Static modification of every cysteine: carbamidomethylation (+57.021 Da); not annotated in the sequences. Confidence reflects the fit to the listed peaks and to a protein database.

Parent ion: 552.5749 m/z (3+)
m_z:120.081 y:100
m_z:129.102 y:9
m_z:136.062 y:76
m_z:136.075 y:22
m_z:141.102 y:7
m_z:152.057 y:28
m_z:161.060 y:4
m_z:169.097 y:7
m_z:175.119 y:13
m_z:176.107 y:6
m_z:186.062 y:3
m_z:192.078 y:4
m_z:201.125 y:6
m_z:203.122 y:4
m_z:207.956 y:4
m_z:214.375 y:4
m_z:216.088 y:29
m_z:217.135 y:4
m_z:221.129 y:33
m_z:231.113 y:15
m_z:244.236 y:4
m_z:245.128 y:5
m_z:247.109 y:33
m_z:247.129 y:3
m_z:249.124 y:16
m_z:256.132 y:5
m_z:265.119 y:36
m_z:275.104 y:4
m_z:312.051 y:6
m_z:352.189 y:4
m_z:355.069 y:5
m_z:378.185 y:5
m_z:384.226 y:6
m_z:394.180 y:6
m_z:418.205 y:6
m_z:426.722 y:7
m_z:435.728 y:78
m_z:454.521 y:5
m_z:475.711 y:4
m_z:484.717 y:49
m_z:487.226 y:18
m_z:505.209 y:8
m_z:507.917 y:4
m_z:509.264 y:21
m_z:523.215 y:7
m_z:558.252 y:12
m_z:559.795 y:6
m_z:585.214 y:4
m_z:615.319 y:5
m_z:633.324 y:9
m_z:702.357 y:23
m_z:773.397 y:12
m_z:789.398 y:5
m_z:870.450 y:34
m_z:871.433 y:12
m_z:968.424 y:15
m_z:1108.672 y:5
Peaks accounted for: y(1) +R (175.119), y(3) +QD (418.205), y(4) +S(ph) (585.214), y(8) (968.424), y(8)^2 (484.717), y(9)^2 +F (558.252), y(4)-98 (487.226), y(5)-98 (615.319), y(6)-98 (702.357), y(7)-98 (773.397), y(8)-98 (870.450), y(8)-98^2 (435.728), y(8)-18^2 (475.711), y(9)-98^2 (509.264), y(10)-98^2 (559.795), y(11)-98^2 (633.324), b(2)-18 (275.104), b(4)-18 (523.215), a(2) (265.119), internal PA-28 (141.102), internal PA (169.097), internal FP-28 (217.135), internal FT-28 (221.129), internal FT-18 (231.113), internal FP (245.128), internal FT (249.124), internal PAS (256.132), internal PASK (384.226), immonium F (120.081), immonium Y (136.075)
Rank 1: EYFTFPASKS(ph)QDR, probability 99%
PTMs: phosphorylation on S10; Calculated monoisotopic mass: 1654.7029 Da; Mass error: +0.0 ppm; Matched intensity: 67%; Backbone bonds with an ion: 5 of 12; From protein: Afadin (AFDN, P55196); Organism: Homo sapiens; Precursor neutral mass: 1654.703 Da; Residues the ladder does not order: E1-T4, P6-K9, Q11-D12

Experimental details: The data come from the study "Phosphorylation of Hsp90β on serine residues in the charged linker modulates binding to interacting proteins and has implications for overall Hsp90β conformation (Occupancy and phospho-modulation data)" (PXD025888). Sample origin: Homo sapiens. For these measurements the instrument was Orbitrap Fusion.